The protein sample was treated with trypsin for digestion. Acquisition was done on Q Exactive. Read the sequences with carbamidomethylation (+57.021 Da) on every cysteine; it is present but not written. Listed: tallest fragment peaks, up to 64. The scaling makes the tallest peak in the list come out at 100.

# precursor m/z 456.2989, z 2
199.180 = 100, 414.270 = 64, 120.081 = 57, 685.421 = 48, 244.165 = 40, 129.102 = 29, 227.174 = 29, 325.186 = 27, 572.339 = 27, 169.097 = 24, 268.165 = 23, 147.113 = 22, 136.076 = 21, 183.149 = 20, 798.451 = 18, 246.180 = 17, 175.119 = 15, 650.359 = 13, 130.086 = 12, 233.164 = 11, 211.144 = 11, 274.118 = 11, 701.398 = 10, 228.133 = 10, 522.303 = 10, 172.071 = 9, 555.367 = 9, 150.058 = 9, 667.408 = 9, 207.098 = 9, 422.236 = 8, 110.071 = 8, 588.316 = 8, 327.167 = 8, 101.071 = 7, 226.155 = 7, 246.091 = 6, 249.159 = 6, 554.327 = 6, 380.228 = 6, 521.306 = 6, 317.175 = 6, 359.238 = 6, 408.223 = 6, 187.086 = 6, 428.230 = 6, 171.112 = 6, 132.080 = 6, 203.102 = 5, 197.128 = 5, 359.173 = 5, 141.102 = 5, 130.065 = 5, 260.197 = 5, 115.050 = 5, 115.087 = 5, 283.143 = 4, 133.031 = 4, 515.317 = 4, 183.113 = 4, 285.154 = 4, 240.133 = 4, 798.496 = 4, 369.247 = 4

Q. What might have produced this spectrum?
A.
#1 LLLGTPAVK (confidence 99%)

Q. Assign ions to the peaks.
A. 199.18 a2, 414.27 y4, 685.42 y7, 129.10 y1-18, 227.17 b2, 572.34 y6, 268.17 PAV internal, 147.11 y1, 246.18 y2, 130.09 y1-17, 667.41 y7-18, 327.17 GTPA internal, 249.16 y5-18^2, 554.33 y6-18, 515.32 y5

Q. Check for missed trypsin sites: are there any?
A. It has none.